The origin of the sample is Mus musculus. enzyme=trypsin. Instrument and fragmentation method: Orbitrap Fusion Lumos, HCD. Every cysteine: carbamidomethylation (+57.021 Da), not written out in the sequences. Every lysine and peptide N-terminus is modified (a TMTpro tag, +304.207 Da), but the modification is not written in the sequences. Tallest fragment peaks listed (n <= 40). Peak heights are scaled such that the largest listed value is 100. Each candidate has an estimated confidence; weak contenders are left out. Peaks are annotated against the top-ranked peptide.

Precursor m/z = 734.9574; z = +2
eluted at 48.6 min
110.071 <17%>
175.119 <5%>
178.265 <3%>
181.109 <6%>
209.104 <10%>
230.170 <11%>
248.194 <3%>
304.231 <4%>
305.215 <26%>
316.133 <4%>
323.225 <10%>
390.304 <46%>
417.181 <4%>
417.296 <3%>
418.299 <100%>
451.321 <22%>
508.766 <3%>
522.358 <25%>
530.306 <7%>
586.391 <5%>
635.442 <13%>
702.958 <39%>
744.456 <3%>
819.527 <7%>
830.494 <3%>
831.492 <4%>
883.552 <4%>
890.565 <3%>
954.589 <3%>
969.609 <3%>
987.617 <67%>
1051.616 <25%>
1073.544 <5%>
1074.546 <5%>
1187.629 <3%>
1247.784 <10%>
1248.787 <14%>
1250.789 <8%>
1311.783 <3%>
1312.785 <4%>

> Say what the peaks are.
whole tag 305.215, internal PAM[Oxidation] 316.133, a(1) 390.304, internal PAM[Oxidation]T 417.181, b(1) 418.299, y(1) 451.321, y(2) 522.358, b(3) 586.391, y(3) 635.442, p-CH4SO^2 702.958, y(5)-CH4SO 819.527, y(6)-CH4SO 890.565, b(7)-CH4SO 954.589, y(7)-CH4SO 987.617, y(7) 1051.616

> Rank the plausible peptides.
#1 IPAM[Oxidation]TIAK: 99%

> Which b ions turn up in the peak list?
b1 and b3.

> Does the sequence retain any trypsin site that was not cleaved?
None.

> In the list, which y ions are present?
y1, y2, y3 and y7.